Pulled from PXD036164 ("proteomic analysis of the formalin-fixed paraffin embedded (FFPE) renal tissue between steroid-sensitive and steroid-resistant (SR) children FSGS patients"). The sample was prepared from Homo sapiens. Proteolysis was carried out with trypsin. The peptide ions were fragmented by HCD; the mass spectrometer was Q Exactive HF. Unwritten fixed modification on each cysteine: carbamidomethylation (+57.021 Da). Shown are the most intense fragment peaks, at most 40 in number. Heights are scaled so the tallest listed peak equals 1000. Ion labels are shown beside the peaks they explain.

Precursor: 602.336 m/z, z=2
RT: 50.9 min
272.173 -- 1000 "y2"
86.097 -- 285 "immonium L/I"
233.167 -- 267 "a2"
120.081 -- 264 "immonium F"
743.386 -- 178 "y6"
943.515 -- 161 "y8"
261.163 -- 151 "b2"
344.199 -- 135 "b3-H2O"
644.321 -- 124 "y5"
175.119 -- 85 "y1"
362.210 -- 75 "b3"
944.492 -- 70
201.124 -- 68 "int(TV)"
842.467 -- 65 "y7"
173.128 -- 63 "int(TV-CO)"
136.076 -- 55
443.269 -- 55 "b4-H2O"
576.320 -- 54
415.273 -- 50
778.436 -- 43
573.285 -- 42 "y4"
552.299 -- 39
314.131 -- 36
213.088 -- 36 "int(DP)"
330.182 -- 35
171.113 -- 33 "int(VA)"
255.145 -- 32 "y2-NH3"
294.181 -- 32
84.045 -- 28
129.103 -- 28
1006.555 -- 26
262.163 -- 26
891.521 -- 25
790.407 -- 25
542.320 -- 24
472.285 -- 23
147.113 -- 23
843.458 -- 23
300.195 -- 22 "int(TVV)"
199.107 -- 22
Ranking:
1) LFTVVAWDPR 0.99
Mods: none | Chemical formula: C58H86N14O14 | Theoretical neutral mass: 1202.6448 Da | Explained intensity: 82% | Source protein: Serine hydrolase BPHL (BPHL, Q86WA6) | Protein positions: 88-97 | Neutral mass: 1202.657 Da | Order not fixed by the main ion series: L1-F2, W7-D8